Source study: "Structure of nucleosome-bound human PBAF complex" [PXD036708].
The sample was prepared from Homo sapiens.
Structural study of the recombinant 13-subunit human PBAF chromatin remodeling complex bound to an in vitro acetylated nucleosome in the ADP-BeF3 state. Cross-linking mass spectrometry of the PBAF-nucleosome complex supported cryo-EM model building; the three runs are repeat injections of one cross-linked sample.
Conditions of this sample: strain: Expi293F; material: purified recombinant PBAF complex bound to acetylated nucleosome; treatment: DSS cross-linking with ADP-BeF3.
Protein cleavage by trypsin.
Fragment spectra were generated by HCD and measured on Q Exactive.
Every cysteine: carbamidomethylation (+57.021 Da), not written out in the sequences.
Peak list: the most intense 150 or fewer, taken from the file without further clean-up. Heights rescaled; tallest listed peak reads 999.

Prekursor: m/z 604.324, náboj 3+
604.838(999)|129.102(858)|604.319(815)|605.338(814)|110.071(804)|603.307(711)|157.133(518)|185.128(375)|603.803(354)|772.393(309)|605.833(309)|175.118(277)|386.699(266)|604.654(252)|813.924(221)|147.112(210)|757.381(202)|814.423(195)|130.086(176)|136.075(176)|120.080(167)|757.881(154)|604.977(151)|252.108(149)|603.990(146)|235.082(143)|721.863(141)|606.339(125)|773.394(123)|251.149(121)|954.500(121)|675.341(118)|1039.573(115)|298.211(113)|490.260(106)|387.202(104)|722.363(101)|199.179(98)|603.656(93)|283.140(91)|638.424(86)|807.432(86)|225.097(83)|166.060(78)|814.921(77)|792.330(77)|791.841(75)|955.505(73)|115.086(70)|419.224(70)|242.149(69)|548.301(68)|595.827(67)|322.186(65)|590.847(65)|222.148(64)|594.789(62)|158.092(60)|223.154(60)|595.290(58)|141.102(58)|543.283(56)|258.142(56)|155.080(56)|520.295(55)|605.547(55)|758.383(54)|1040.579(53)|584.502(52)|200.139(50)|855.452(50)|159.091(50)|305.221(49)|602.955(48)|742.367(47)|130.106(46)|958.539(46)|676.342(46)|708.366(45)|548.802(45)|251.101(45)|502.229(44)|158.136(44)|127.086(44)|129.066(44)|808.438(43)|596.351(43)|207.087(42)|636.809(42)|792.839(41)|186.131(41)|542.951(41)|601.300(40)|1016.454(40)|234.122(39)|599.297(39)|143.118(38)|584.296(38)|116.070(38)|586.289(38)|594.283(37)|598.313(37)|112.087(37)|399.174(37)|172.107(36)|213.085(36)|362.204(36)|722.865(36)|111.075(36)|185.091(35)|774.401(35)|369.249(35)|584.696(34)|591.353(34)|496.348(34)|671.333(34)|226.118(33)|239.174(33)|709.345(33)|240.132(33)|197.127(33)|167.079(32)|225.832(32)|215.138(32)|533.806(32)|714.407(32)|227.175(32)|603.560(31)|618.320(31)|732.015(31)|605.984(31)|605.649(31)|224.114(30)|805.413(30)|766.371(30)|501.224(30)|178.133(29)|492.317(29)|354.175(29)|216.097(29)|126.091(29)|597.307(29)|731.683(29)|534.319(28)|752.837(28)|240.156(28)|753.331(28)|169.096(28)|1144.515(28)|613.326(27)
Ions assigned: y1 at 147.112 | y3 at 362.204 | y4 at 419.224 | y5 at 490.260 | y6 at 618.320 | y7 at 675.341 | y8 at 772.393 | y8++ at 386.699 | y10 at 1016.454 | y11 at 1144.515 | y12++ at 636.809 | y14++ at 721.863 | y15++ at 757.381 | y16++ at 813.924 | y16+++ at 542.951 | b2 at 185.128 | b3 at 298.211 | b4 at 369.249 | b10 at 1039.573 | b10++ at 520.295 | y1-H2O at 129.102 | y1-NH3 at 130.086 | y2-NH3 at 258.142 | y16-NH3++ at 805.413 | a2 at 157.133 | AGS internal at 216.097 | LAG internal at 242.149 | PGQ internal at 283.140 | PGQA internal at 354.175 | y1-H2O isotope at 130.106 | a2 isotope at 158.136 | b2 isotope at 186.131 | y8++ isotope at 387.202 | y16+++ isotope at 543.283 | y7 isotope at 676.342 | y14++ isotope at 722.363 | y14++ 2nd isotope at 722.865 | y15++ isotope at 757.881 | y15++ 2nd isotope at 758.383 | y8 isotope at 773.394 | y8 2nd isotope at 774.401 | y16++ isotope at 814.423 | y16++ 2nd isotope at 814.921 | b10 isotope at 1040.579
Call: ALLAGLKQDEPGQAGSQK, 0.99
Mods: none; Elemental formula: C77H131N23O27; Theoretical neutral mass: 1809.9585 Da; Matched intensity: 34%; Bond coverage: 13 of 17; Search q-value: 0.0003; Taxon: Homo sapiens; Observed mass: 1809.950 Da; Residues the ladder does not order: A1-L2, G5-L6, D9-E10, S16-Q17